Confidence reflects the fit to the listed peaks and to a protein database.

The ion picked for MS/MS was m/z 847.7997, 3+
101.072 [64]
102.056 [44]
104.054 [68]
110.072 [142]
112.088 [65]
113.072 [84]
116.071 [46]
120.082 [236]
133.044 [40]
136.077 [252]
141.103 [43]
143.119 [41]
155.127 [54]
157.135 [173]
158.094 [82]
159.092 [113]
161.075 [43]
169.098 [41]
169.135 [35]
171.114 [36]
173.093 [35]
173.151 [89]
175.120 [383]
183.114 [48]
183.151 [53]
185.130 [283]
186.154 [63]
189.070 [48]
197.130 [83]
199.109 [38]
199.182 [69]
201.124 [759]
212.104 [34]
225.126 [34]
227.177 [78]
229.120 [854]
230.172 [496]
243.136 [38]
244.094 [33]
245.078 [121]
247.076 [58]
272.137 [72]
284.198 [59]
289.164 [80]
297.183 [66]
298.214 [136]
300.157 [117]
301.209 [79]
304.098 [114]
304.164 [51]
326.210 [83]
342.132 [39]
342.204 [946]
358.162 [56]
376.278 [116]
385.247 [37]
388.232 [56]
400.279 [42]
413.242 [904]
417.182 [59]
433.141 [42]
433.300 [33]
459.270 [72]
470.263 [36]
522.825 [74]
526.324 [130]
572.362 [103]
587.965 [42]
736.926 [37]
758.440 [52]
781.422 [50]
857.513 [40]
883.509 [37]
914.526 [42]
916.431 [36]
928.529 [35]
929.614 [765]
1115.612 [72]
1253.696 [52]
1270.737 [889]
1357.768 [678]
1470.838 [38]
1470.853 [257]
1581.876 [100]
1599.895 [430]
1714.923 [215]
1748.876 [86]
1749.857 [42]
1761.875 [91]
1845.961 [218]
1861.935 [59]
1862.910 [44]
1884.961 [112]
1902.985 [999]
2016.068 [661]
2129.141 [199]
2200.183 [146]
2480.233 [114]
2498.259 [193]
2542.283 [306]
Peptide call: DIIAILGMDELSPEDK[TMT6plex]LAVNR - 0.99
Explained intensity: 77% | Cleavages seen: 17 of 20 | From protein: ATP synthase subunit beta (atpD, Q0K5M7) | Species: Cupriavidus necator | Order taken from the database: D1-I2, P13-E14, K16-L17
Matched peaks:
m/z 1902.985: y_15
m/z 342.204: b_3
m/z 413.242: b_4
m/z 1270.737: y_9
m/z 229.120: b_2
m/z 929.614: y_6
m/z 201.124: a_2
m/z 1357.768: y_10
m/z 2016.068: y_16
m/z 230.172: whole tag
m/z 1599.895: y_12
m/z 175.120: y_1
m/z 185.130: IA internal
m/z 1470.853: y_11
m/z 1845.961: y_14
m/z 1714.923: y_13
m/z 2129.141: y_17
m/z 157.135: IA-CO internal
m/z 2200.183: y_18
m/z 298.214: IIA internal
m/z 526.324: b_5
m/z 245.078: DE internal
m/z 304.098: GMD internal
m/z 1884.961: y_15-H2O
m/z 1581.876: y_12-H2O
m/z 158.094: y_1-NH3
m/z 289.164: y_2
m/z 227.177: II internal
m/z 522.825: y_7(2+)
m/z 272.137: y_2-NH3
m/z 459.270: y_4
m/z 199.182: II-CO internal
m/z 104.054: imm M
m/z 112.088: imm R-NH3
m/z 284.198: ILG internal
m/z 417.182: LGMD internal
m/z 247.076: MD internal
m/z 358.162: DEL internal
m/z 388.232: y_3
m/z 189.070: GM internal
m/z 102.056: imm E
m/z 161.075: GM-CO internal
m/z 433.141: GMDE internal
m/z 143.119: LG-CO internal
m/z 342.132: PED internal
m/z 243.136: EL internal
m/z 385.247: a_4
m/z 883.509: PEDK[TMT6plex]LA internal
m/z 171.114: LG internal
m/z 225.126: EL-H2O internal

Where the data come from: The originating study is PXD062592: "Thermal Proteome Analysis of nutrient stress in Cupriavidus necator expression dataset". This sample is of Cupriavidus necator H16 origin. Sample details: strain: H16; material: cells. The peptides come from proteins digested with trypsin. Mass spectrometer: Q Exactive. Where isotope peaks gave a fragment's charge, it was converted to its singly charged m/z.